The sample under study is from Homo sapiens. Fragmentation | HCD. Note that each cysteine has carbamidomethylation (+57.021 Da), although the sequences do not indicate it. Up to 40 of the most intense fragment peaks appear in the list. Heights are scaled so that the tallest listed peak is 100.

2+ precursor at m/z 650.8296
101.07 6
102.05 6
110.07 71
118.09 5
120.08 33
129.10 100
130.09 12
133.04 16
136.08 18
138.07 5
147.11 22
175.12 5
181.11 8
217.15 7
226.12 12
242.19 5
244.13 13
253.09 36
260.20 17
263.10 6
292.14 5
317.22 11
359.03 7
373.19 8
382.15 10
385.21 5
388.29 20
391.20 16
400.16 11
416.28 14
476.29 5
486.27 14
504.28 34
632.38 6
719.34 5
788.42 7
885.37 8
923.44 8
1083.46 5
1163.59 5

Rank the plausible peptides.
HDFIADADVGLK
Conf.: firm, 99%

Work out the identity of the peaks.
110.07 immonium H; 120.08 immonium F; 129.10 y(1)-18; 130.09 y(1)-17; 147.11 y(1); 242.19 y(2)-18; 253.09 b(2); 260.20 y(2); 263.10 int(DF); 317.22 y(3); 382.15 b(3)-18; 385.21 int(DVGL); 400.16 b(3); 416.28 y(4); 788.42 y(8); 885.37 b(8); 1163.59 y(11)

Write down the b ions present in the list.
b2, b3 and b8.

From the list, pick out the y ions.
y1, y2, y3, y4, y8 and y11.

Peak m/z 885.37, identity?
That's b(8) at m/z 885.37, in other words the first 8 residues (HDFIADAD), charge 1+.

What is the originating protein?
GTPase IMAP family member 7 (GIMAP7, Q8NHV1), residues 143 to 154.